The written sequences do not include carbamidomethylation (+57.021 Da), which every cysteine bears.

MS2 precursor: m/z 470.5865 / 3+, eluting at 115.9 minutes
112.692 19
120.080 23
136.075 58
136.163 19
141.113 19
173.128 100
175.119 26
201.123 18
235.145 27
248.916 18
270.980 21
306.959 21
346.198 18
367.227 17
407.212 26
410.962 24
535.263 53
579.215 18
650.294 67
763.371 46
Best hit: SILAYVLDQTMR, probability 99%
Monoisotopic mass: 1408.7384 Da; Precursor mass error: -0.5 ppm; Taxon: Bacillus atrophaeus; Measured neutral mass: 1408.738 Da; Order not fixed by the main ion series: S1-I2, L3-V6, T10-M11
Interpreted peaks:
112.692 19 n/a
120.080 23 n/a
136.075 58 imm(Y)
136.163 19 n/a
141.113 19 n/a
173.128 100 a2
175.119 26 y1
201.123 18 b2
235.145 27 n/a
248.916 18 n/a
270.980 21 n/a
306.959 21 n/a
346.198 18 n/a
367.227 17 n/a
407.212 26 y3
410.962 24 n/a
535.263 53 y4
579.215 18 n/a
650.294 67 y5
763.371 46 y6

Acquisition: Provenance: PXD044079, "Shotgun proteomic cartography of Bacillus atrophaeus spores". Derived from Bacillus atrophaeus ATCC 9372. Sample details: strain: ATCC 9372; material: spores; extract: SDS-PAGE single band, trypsin digest. Protein digestion was performed with trypsin. Instrument = Q Exactive HF.